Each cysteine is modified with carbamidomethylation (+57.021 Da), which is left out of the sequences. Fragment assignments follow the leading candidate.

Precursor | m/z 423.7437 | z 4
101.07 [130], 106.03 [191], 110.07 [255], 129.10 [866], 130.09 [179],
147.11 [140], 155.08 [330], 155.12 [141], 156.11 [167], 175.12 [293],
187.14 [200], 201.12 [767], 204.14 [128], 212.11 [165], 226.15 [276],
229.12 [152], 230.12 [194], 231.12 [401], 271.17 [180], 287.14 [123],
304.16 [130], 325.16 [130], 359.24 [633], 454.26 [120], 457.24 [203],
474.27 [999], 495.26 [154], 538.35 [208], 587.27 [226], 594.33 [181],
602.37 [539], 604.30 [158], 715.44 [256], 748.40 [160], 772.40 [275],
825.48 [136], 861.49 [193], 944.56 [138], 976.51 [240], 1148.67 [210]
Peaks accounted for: 175.12 -> y1+ +R, 359.24 -> y3+ +AI, 474.27 -> y4+ +D, 602.37 -> y5+ +K, 715.44 -> y6+ +I, 944.56 -> y8+ +TQ, 155.08 -> b2+ +GP, 748.40 -> b7+, 457.24 -> y4-NH3+, 825.48 -> y7-H2O+, 101.07 -> imm(Q), 110.07 -> imm(H)
Peptide: GPNKHTLTQIKDAIR (0.99)
Mods: none; Chemical formula: C73H126N24O22; Calculated mass: 1690.9479 Da; Bonds covered: 7 of 14; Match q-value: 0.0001; Neutral mass: 1690.946 Da

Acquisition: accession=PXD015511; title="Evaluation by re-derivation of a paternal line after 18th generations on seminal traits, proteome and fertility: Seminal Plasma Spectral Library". Organism of origin: Oryctolagus cuniculus. The peptides come from proteins digested with trypsin. What were the spectra measured on? TripleTOF 5600.